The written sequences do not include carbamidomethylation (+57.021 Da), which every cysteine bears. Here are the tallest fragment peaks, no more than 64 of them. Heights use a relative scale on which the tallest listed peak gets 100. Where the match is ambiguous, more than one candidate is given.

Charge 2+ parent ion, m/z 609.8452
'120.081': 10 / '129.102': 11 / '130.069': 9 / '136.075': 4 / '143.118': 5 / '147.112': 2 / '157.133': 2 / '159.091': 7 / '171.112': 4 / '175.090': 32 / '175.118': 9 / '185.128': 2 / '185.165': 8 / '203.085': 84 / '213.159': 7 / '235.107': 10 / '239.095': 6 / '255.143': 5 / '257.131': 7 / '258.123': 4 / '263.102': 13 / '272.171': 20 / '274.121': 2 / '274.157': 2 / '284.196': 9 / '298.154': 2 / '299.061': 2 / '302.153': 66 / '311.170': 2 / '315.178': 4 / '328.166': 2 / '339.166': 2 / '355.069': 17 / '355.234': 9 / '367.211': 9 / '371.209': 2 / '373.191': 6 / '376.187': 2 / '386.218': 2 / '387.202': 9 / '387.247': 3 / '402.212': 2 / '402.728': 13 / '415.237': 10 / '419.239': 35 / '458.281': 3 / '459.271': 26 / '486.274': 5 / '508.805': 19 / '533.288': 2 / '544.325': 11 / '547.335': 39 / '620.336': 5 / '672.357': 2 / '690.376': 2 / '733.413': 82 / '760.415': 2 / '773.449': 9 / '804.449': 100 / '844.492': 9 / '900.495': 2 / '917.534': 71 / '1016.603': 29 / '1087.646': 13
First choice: MAVLAWKFPR, probability 99%
Share of listed intensity explained: 84%
Source protein: Alpha-N-acetylneuraminide alpha-2,8-sialyltransferase (ST8SIA1, Q92185)
Protein positions: 16-25
Organism: Homo sapiens
Residues the ladder does not order: none
Fragment assignments: 120.081 [immonium F], 143.118 [internal AV-CO], 157.133 [internal LA-CO], 159.091 [immonium W], 171.112 [internal AV], 175.090 [a2], 175.118 [y1], 185.128 [internal LA], 185.165 [internal VL-CO], 203.085 [b2], 213.159 [internal VL], 255.143 [y2-NH3], 258.123 [internal AW], 272.171 [y2], 274.157 [a3], 284.196 [internal AVL], 302.153 [b3], 355.234 [internal AVLA], 367.211 [y5^2], 371.209 [internal LAW], 386.218 [internal AWK], 402.212 [y3-NH3], 402.728 [y6^2], 415.237 [b4], 419.239 [y3], 458.281 [a5], 459.271 [y7^2], 486.274 [b5], 508.805 [y8^2], 533.288 [internal AWKF], 544.325 [y9^2], 547.335 [y4], 672.357 [b6], 733.413 [y5], 804.449 [y6], 917.534 [y7], 1016.603 [y8], 1087.646 [y9]

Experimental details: The sample derives from Homo sapiens. Fragmented using HCD.